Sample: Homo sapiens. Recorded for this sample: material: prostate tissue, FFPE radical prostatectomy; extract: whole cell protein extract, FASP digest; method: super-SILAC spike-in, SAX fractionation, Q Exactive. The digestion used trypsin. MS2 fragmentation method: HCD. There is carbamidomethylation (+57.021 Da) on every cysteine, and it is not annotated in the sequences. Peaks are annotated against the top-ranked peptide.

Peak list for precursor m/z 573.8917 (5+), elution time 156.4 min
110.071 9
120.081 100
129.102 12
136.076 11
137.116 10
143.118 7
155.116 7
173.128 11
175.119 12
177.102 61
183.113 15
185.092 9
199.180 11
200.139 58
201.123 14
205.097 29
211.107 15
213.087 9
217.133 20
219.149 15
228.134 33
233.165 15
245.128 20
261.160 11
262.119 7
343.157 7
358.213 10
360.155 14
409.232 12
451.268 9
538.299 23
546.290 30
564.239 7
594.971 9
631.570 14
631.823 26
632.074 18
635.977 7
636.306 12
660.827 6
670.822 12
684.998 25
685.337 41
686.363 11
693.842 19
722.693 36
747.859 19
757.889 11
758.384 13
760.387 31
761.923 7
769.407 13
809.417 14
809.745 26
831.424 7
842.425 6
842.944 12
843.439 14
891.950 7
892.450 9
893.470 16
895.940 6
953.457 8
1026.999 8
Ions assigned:
175.119 y1
409.232 y3
546.290 y4
693.842 y13^2
757.889 y14^2
831.424 y15^2
895.940 y16^2
953.457 y17^2
635.977 y17^3
1026.999 y18^2
684.998 y18^3
722.693 y19^3
760.387 y20^3
809.417 y21^3
228.134 b2
211.107 b2-17
200.139 a2
177.102 internal-GF-28
185.092 internal-DP-28
205.097 internal-GF
213.087 internal-DP
217.133 internal-PF-28
233.165 internal-FL-28
245.128 internal-PF
261.160 internal-FL
262.119 internal-GGF
358.213 internal-PFL
360.155 internal-DPF
110.071 imm. H
120.081 imm. F
636.306 y17^3+i
685.337 y18^3+i
809.745 y21^3+i
Best hit: NLDPFLLFDEFKGGRPGGFPDHPHR (confidence 99%)
Mods: none
Chemical formula: C133H189N37O35
Monoisotopic mass: 2864.4147 Da
Bonds covered: 13 of 24
Source protein: Pirin (PIR, O00625)
Protein positions: 35-59
Measured neutral mass: 2864.422 Da